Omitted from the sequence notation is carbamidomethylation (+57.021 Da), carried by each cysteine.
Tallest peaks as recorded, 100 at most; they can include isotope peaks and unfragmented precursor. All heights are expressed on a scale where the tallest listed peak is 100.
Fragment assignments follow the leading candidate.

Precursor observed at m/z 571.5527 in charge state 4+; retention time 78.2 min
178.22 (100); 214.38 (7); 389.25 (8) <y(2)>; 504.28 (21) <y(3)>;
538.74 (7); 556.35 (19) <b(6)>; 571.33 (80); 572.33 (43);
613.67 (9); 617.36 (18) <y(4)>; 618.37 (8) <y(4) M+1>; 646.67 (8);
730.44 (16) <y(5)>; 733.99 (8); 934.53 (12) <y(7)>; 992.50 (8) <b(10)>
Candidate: KLGGSLADSYLDEGFLLDK[+114.0429]K, probable, 90%
Mods: a diglycine remnant of ubiquitin on K19
Protein match: T-complex protein 1 subunit beta (CCT2, P78371)
Order not shown by the fragments: K1-L6, A7-Y10, L11-E13, G14-F15, K19-K20

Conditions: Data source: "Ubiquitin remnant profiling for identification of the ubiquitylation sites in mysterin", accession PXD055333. The sample comes from Homo sapiens. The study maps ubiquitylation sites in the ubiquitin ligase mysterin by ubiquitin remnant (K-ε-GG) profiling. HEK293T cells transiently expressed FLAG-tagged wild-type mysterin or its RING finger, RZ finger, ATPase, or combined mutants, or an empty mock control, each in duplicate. The sample: strain: HEK293T; material: cells; extract: K-ε-GG ubiquitin remnant peptide enrichment. Digest: trypsin. Mass spectrometer Orbitrap Fusion Lumos, fragmentation HCD.